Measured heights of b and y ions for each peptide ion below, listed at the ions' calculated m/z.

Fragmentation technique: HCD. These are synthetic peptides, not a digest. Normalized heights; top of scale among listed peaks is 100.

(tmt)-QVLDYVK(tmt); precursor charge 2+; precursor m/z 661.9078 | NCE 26
358.229 28 b1
376.276 30 y1
457.297 28 b2
475.344 11 y2
570.381 19 b3
638.407 100 y3
685.408 96 b4
753.434 21 y4
848.472 14 b5
866.518 32 y5
947.540 18 b6
965.587 36 y6

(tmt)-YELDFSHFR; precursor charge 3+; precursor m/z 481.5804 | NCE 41
175.119 41 y1
230.127 23 y3++
273.643 8 y4++
322.187 40 y2
347.177 2 y5++
393.234 52 b1
459.246 27 y3
522.276 100 b2
546.278 38 y4
635.360 18 b3
693.347 19 y5
750.387 62 b4
808.374 8 y6
897.456 3 b5
921.458 1 y7

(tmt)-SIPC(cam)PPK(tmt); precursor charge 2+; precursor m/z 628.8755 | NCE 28
317.202 32 b1
365.710 1 y4++
376.276 10 y1
414.236 7 y5++
430.286 100 b2
470.778 5 y6++
473.328 7 y2
527.339 2 b3
570.381 52 y3
687.370 13 b4
730.412 4 y4
827.465 55 y5
940.549 3 y6

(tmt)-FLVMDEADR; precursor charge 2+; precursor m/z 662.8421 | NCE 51
175.119 100 y1
290.146 5 y2
361.183 14 y3
377.239 75 b1
490.226 17 y4
490.323 47 b2
589.391 20 b3
605.253 2 y5
720.432 3 b4
736.293 2 y6
835.459 6 b5

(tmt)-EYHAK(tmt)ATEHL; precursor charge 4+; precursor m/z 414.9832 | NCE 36
132.102 17 y1
269.161 33 y2
330.171 65 b3++
359.213 86 b1
363.215 43 b5+++
365.690 18 b4++
379.219 8 y8+++
386.894 37 b6+++
420.576 10 b7+++
463.591 16 b8+++
464.277 14 y6++
499.795 22 y7++
509.277 4 b9+++
522.276 100 b2
544.319 18 b5++
570.288 7 y5
579.837 14 b6++
630.361 10 b7++
694.882 20 b8++

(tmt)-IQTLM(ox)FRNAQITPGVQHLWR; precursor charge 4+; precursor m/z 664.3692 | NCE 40
175.119 40 y1
306.174 10 y4++
343.254 29 b1
361.198 29 y2
370.204 4 y5++
471.313 16 b2
474.282 26 y3
496.775 16 y8++
572.361 26 b3
611.341 41 y4
625.350 17 b8++
660.868 27 b9++
685.445 9 b4
724.898 83 b10++
739.400 36 y5
781.440 13 b11++
831.964 13 b12++
832.480 13 b5
838.468 9 y6
895.490 29 y7
909.001 9 b14++
992.542 100 y8
1093.590 8 y9

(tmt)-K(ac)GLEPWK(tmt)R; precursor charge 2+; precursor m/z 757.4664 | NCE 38
175.119 74 y1
400.276 79 b1
408.258 27 y4++
457.297 45 b2
529.321 8 y6++
532.377 7 y2
557.832 7 y7++
570.381 39 b3
670.411 23 b7++
699.424 100 b4
718.456 4 y3
796.477 6 b5
815.509 97 y4
944.552 13 y5
982.556 6 b6
1057.636 8 y6
1114.657 43 y7

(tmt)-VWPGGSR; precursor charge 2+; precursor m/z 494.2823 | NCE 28
175.119 48 y1
329.239 95 b1
473.247 63 y5
515.318 100 b2
659.326 88 y6
669.392 19 b4
726.414 28 b5
813.446 30 b6

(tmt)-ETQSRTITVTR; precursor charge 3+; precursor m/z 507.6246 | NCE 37
175.119 100 y1
276.167 15 y2
359.213 30 b1
375.235 15 y3
416.230 25 b5++
460.260 35 b2
466.754 10 b6++
467.277 15 y8++
476.283 85 y4
523.296 10 b7++
531.307 5 y9++
573.819 60 b8++
581.831 35 y10++
588.319 40 b3
589.367 45 y5
623.354 30 b9++
673.878 35 b10++
675.351 35 b4
690.414 75 y6
1146.632 15 b8

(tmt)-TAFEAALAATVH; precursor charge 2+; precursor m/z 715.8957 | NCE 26
156.077 100 y1
255.145 23 y2
331.218 4 b1
356.193 15 y3
402.255 3 b2
427.230 8 y4
498.267 5 y5
549.323 2 b3
611.351 2 y6
678.366 5 b4
682.388 1 y7
749.403 5 b5
753.425 2 y8
820.440 21 b6
882.468 1 y9
933.524 19 b7
1004.561 16 b8
1075.599 18 b9
1100.573 1 y11
1176.646 17 b10
1275.715 5 b11

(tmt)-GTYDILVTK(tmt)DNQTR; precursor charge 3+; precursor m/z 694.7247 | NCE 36
175.119 47 y1
276.167 5 y2
287.192 8 b1
388.239 8 b2
404.225 5 y3
495.780 3 y6++
518.268 68 y4
546.304 8 y7++
551.303 8 b3
595.838 13 y8++
633.295 8 y5
652.380 5 y9++
666.330 100 b4
708.922 37 y10++
725.440 5 b9++
766.436 5 y11++
779.414 39 b5
782.953 32 b10++
839.974 8 b11++
847.967 5 y12++
892.498 24 b6
898.491 8 y13++
904.004 5 b12++
954.528 16 b13++
990.553 3 y6
991.566 11 b7
1091.601 11 y7
1092.614 5 b8
1190.669 3 y8

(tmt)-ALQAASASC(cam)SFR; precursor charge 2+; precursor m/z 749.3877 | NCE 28
175.119 46 y1
301.207 100 b1
322.187 8 y2
409.219 7 y3
414.291 94 b2
542.350 74 b3
569.250 10 y4
613.387 41 b4
656.282 16 y5
684.424 39 b5
771.456 28 b6
814.351 29 y7
842.493 17 b7
885.388 40 y8
929.525 18 b8
956.425 56 y9
1084.484 54 y10
1176.588 9 b10
1197.568 44 y11
1323.656 7 b11

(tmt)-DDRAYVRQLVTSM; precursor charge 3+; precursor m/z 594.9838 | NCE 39
150.058 66 y1
237.090 59 y2
308.666 30 b3++
338.138 6 y3
344.185 8 b4++
345.197 100 b1
425.716 9 b5++
460.224 32 b2
475.251 10 b6++
553.301 30 b7++
616.325 1 b3
617.331 6 b8++
662.364 16 y11++
673.873 10 b9++
719.877 34 y12++
723.407 5 b10++
773.931 2 b11++
817.447 1 b12++
933.519 2 y8
1096.582 4 y9
1167.619 5 y10

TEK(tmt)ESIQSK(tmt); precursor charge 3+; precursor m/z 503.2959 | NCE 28
231.098 14 b2
294.681 9 b3++
296.187 19 y3++
352.729 9 y4++
359.203 9 b4++
376.276 25 y1
402.719 16 b5++
459.261 11 b6++
463.308 88 y2
523.290 9 b7++
566.806 4 b8++
588.355 11 b3
591.366 100 y3
639.395 11 y7++
704.450 13 y4
717.398 11 b4
791.482 4 y5
804.430 21 b5
917.514 11 b6